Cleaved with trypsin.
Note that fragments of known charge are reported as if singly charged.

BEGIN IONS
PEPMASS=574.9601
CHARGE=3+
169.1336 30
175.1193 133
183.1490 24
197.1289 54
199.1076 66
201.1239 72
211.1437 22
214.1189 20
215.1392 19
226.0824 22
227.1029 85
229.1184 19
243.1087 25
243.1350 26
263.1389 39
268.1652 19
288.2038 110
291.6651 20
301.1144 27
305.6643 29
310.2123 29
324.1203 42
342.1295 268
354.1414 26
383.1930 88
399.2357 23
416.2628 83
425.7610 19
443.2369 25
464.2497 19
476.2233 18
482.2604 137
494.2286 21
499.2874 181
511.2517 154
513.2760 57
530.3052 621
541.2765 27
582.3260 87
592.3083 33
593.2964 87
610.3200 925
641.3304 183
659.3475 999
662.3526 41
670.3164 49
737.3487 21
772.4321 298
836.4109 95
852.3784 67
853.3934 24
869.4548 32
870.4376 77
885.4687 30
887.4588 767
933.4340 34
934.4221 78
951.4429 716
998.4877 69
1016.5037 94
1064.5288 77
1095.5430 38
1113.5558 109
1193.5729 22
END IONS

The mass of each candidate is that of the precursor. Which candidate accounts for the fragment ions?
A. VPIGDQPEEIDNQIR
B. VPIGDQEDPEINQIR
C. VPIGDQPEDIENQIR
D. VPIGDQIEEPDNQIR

Option C.

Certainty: 95%
Annotated peaks: 175.1193 y1, 288.2038 y2, 416.2628 y3, 530.3052 y4, 659.3475 y5, 772.4321 y6, 887.4588 y7, 1016.5037 y8, 1113.5558 y9, 197.1289 b2, 310.2123 b3, 482.2604 b5, 610.3200 b6, 836.4109 b8, 951.4429 b9, 1064.5288 b10, 1193.5729 b11, 399.2357 y3-17, 513.2760 y4-17, 869.4548 y7-18, 870.4376 y7-17, 998.4877 y8-18, 1095.5430 y9-18, 670.3164 y11-17(2+), 464.2497 b5-18, 592.3083 b6-18, 593.2964 b6-17, 933.4340 b9-18, 934.4221 b9-17, 169.1336 a2, 582.3260 a6, 183.1490 internal PI-28, 199.1076 internal PE-28, 201.1239 internal DI-28, 211.1437 internal PI, 215.1392 internal IE-28, 227.1029 internal PE, 229.1184 internal DI, 243.1087 internal NQ, 243.1350 internal IE, 268.1652 internal PIG, 301.1144 internal GDQ, 324.1203 internal PED-18, 342.1295 internal PED, 383.1930 internal PIGD, 511.2517 internal PIGDQ